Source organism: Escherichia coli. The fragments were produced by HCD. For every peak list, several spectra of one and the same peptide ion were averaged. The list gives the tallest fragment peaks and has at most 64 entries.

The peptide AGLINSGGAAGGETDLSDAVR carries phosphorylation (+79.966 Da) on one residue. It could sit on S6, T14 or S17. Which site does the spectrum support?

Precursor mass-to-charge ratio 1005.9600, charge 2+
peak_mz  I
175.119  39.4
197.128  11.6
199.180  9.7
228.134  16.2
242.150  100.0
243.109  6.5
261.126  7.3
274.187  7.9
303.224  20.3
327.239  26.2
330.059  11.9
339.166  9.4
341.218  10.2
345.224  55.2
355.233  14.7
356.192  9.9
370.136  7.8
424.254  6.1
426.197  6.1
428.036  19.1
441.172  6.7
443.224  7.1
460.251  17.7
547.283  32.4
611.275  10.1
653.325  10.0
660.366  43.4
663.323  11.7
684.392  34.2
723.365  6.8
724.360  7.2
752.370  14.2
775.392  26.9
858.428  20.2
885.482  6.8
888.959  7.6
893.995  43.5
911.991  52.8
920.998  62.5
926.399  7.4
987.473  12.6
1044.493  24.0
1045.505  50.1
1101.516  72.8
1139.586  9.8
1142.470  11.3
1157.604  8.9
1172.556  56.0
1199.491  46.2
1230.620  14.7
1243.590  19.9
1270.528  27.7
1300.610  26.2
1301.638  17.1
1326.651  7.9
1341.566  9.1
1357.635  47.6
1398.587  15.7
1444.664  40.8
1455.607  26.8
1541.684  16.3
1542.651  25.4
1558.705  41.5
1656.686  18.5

When tested against y5 at 547.283, y6 at 660.366 and y7 at 775.392, the placement at T14 holds and the placement at S17 does not. A fit to y11 at 1199.491, y12 at 1270.528 and y15 at 1455.607 is obtained with T14 and not with S6. AGLINSGGAAGGET[Phospho]DLSDAVR, with T14 as the site.

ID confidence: confident, 99%
Fragment matches: 175.119 -> y1; 228.134 -> internal IN; 242.150 -> b3; 274.187 -> y2; 327.239 -> a4; 341.218 -> internal LIN; 345.224 -> y3; 355.233 -> b4; 443.224 -> y4-17; 460.251 -> y4; 547.283 -> y5; 653.325 -> b8-17; 660.366 -> y6; 724.360 -> b9-17; 775.392 -> y7; 858.428 -> y8-98; 987.473 -> y9-98; 1044.493 -> y10-98; 1101.516 -> y11-98; 1142.470 -> y10; 1172.556 -> y12-98; 1199.491 -> y11; 1243.590 -> y13-98; 1270.528 -> y12; 1300.610 -> y14-98; 1341.566 -> y13; 1357.635 -> y15-98; 1398.587 -> y14; 1444.664 -> y16-98; 1455.607 -> y15; 1542.651 -> y16; 1558.705 -> y17-98; 1656.686 -> y17